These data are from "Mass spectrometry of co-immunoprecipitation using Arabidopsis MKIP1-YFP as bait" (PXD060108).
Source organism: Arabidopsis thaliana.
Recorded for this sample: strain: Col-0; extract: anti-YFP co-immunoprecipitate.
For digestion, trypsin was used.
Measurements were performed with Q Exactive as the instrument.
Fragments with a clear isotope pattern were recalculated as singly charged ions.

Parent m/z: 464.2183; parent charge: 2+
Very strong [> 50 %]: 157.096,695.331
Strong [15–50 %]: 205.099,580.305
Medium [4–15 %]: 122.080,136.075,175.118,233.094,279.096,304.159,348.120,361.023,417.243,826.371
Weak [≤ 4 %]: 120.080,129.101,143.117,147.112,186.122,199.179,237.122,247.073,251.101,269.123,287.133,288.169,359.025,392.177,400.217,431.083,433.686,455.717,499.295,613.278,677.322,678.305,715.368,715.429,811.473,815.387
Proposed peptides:
1) TMDYLER 90%
Monoisotopic mass: 926.4168 Da | Share of listed intensity explained: 71% | Cleavages seen: 6 of 6 | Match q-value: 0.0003 | Order not shown by the fragments: none
Fragment assignments:
y5	695.33
y4	580.31
a2	205.10
y1	175.12
y6	826.37
y3	417.24
b2	233.09
imm Y	136.08
int DY	279.10
b3	348.12
y2	304.16
int DY-28	251.10
y2-17	287.13
y3-17	400.22
y5-17	678.31
int DYL	392.18
y5-18	677.32
int MD	247.07